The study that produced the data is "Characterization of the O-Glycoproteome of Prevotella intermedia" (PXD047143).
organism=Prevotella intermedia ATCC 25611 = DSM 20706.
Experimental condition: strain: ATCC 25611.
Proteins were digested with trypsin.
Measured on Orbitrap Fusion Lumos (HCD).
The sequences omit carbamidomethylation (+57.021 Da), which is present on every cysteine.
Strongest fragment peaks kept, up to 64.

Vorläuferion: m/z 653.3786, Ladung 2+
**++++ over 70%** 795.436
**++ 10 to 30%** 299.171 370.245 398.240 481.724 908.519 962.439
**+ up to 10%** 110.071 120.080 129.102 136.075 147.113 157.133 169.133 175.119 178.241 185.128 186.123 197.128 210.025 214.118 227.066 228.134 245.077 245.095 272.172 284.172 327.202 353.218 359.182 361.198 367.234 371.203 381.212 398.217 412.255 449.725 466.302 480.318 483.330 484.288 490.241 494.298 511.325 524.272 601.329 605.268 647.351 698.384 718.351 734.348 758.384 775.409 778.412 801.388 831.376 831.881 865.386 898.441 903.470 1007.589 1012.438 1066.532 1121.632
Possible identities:
#1 ALNVLPPSIEPR	99%
PTMs: none; Chemical formula: C59H100N16O17; Theoretical neutral mass: 1304.7452 Da; Share of listed intensity explained: 59%; Bond coverage: 8 of 11; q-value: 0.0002; Source protein: Cysteine--tRNA ligase (cysS, A0A2D3LIE1); Location: 114-125; Organism: Prevotella intermedia; Observed mass: 1304.743 Da
Assignments:
795.436: y7+
299.171: b3+
908.519: y8+
398.240: b4+
370.245: a4+
272.172: y2+
698.384: y6+
327.202: int(LNV)
185.128: b2+
186.123: int(NV-CO)
214.118: int(NV)
398.217: y7++
778.412: y7-NH3+
1007.589: y9+
511.325: b5+
157.133: a2+
524.272: int(PPSIE)
494.298: b5-NH3+
483.330: a5+
381.212: b4-NH3+
228.134: int(LN)
601.329: y5+
1121.632: y10+
175.119: y1+
Another precursor seems to contribute: EDVPM(+15.99)LDEWR/2 at m/z 653.29, with b2+ 245.077, y2+ 361.198, y3+ 490.241, y4+ 605.268, y5+ 718.351, y6+ 865.386, y7+ 962.439